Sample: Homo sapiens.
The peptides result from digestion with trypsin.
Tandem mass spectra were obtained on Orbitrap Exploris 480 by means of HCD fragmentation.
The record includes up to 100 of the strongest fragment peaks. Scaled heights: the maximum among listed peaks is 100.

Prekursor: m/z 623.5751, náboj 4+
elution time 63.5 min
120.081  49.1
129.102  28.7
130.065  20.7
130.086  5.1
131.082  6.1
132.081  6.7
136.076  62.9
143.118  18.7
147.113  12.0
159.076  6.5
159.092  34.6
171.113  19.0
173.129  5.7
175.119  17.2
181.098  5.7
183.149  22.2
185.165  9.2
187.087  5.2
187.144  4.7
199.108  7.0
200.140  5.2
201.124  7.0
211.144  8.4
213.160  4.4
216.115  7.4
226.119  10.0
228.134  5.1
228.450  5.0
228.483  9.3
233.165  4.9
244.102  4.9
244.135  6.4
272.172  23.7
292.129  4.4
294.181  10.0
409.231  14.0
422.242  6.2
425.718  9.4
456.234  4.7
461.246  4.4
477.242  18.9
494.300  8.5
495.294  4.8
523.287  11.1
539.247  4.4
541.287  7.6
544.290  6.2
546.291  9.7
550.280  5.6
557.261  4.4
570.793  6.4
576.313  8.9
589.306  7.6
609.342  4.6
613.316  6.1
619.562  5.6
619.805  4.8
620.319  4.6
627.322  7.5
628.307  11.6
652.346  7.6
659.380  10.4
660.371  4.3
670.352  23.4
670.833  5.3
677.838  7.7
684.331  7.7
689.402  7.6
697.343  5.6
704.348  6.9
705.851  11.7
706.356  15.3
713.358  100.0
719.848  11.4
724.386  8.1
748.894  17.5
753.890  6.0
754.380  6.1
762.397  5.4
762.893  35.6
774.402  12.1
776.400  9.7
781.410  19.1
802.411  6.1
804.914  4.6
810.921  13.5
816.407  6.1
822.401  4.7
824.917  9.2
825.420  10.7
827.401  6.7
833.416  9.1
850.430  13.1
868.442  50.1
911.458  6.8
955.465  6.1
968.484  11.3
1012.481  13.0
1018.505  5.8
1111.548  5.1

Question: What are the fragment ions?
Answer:
120.081  Imm-F
129.102  y1-H2O
130.086  y1-NH3
143.118  a2
147.113  y1
171.113  b2
199.108  b4-NH3 2+
294.181  y2
425.718  y8-H2O 2+
494.300  y4
546.291  y15 3+
684.331  y13 2+
704.348  b14-H2O 2+
713.358  b14 2+
724.386  y6
753.890  b15-H2O 2+
754.380  b15-NH3 2+
762.893  b15 2+
774.402  y22 3+
781.410  y7
850.430  y8-H2O
868.442  y8

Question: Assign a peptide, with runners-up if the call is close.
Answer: AVDKGQGAQRLEGDVVSGTESLFK [very strong, 98%]

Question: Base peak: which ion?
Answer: The ion observed at m/z 713.358 is b14 2+. It represents the first 14 residues (AVDKGQGAQRLEGD), charge 2+.